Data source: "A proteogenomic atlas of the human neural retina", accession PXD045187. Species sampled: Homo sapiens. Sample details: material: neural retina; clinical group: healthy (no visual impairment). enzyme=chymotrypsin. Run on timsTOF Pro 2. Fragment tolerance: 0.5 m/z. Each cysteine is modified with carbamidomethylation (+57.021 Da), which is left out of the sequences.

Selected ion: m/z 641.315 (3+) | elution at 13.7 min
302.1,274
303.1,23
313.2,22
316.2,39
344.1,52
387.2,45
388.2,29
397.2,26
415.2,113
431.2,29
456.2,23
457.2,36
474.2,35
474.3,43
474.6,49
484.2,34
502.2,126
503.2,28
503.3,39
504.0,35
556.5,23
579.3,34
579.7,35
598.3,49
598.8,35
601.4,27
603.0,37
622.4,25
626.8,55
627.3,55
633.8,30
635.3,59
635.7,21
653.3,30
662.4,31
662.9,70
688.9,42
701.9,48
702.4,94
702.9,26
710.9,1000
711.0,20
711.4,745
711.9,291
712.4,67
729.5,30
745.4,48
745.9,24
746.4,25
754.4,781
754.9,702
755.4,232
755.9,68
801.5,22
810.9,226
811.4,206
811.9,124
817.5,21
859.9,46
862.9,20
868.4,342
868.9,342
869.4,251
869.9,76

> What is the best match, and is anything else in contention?
DADLSPAGHEEAKRGGQAL, probability 0.99

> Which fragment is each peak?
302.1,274 [b3]
303.1,23 [unassigned]
313.2,22 [unassigned]
316.2,39 [unassigned]
344.1,52 [unassigned]
387.2,45 [unassigned]
388.2,29 [unassigned]
397.2,26 [unassigned]
415.2,113 [b4]
431.2,29 [unassigned]
456.2,23 [unassigned]
457.2,36 [unassigned]
474.2,35 [unassigned]
474.3,43 [unassigned]
474.6,49 [unassigned]
484.2,34 [unassigned]
502.2,126 [b5]
503.2,28 [b5 isotope]
503.3,39 [unassigned]
504.0,35 [unassigned]
556.5,23 [unassigned]
579.3,34 [unassigned]
579.7,35 [unassigned]
598.3,49 [unassigned]
598.8,35 [unassigned]
601.4,27 [y6]
603.0,37 [unassigned]
622.4,25 [unassigned]
626.8,55 [unassigned]
627.3,55 [unassigned]
633.8,30 [unassigned]
635.3,59 [unassigned]
635.7,21 [unassigned]
653.3,30 [unassigned]
662.4,31 [unassigned]
662.9,70 [unassigned]
688.9,42 [unassigned]
701.9,48 [unassigned]
702.4,94 [unassigned]
702.9,26 [unassigned]
710.9,1000 [y14^2+]
711.0,20 [unassigned]
711.4,745 [unassigned]
711.9,291 [unassigned]
712.4,67 [unassigned]
729.5,30 [y7]
745.4,48 [unassigned]
745.9,24 [unassigned]
746.4,25 [unassigned]
754.4,781 [y15^2+]
754.9,702 [unassigned]
755.4,232 [unassigned]
755.9,68 [unassigned]
801.5,22 [unassigned]
810.9,226 [y16^2+]
811.4,206 [unassigned]
811.9,124 [unassigned]
817.5,21 [unassigned]
859.9,46 [unassigned]
862.9,20 [unassigned]
868.4,342 [y17^2+]
868.9,342 [unassigned]
869.4,251 [unassigned]
869.9,76 [unassigned]

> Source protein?
Probable phosphoglycerate mutase 4 (PGAM4, Q8N0Y7), residues 27 to 45 (not unique: other genes encoding it, 1).

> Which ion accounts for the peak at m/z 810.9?
m/z 810.9 is labelled y16^2+, which refers to the last 16 residues (LSPAGHEEAKRGGQAL), charge 2+.